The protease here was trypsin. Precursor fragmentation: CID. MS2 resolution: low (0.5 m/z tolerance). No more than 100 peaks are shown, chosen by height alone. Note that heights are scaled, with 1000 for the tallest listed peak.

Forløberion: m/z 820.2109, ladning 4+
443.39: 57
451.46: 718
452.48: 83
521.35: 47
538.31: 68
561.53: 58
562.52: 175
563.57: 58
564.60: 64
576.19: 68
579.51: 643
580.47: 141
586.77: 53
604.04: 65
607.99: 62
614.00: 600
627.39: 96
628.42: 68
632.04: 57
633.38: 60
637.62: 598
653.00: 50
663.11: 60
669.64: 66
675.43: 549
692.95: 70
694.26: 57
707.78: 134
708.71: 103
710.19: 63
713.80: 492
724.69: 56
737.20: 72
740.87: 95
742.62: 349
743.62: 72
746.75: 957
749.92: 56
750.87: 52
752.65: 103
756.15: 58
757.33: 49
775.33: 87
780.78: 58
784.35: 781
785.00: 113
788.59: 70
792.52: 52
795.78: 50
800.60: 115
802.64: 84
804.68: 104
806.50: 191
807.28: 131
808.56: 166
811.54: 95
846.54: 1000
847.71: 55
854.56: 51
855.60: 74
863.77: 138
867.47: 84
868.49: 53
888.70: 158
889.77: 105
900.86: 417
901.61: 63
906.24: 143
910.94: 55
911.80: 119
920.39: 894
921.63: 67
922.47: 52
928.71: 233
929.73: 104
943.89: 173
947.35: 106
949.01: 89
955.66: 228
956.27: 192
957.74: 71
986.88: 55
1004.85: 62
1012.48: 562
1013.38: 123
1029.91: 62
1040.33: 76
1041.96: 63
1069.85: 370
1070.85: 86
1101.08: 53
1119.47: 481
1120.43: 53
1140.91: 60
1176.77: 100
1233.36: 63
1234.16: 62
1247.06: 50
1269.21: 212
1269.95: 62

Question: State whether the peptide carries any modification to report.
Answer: Yes, a TMTpro tag on the N-terminus, oxidation on M1, a TMTpro tag on K2 and a TMTpro tag on K20.

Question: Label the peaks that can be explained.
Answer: y1 451.46; y2 579.51; y3 742.62; y5 928.71; y7 1140.91; b8++ 806.50; b9++ 863.77; b10++ 920.39; b11++ 955.66; b13++ 1069.85; b14++ 1119.47; b16++ 1233.36; y2-NH3 562.52; y15++ or b12++ 1012.48; y2-NH3 isotope 563.57; y2 isotope 580.47; y3 isotope 743.62; y5 isotope 929.73

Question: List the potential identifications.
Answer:
  [TMTpro]-M[Oxidation]K[TMTpro]ELEENLNIAIDVIDAYQK[TMTpro]: near certain

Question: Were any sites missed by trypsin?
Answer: 1, C-terminal to K2.

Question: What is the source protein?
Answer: Ataxin-10 (ATXN10, Q9UBB4), residues 190 to 209.

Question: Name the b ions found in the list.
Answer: b8, b9, b10, b11, b13, b14 and b16.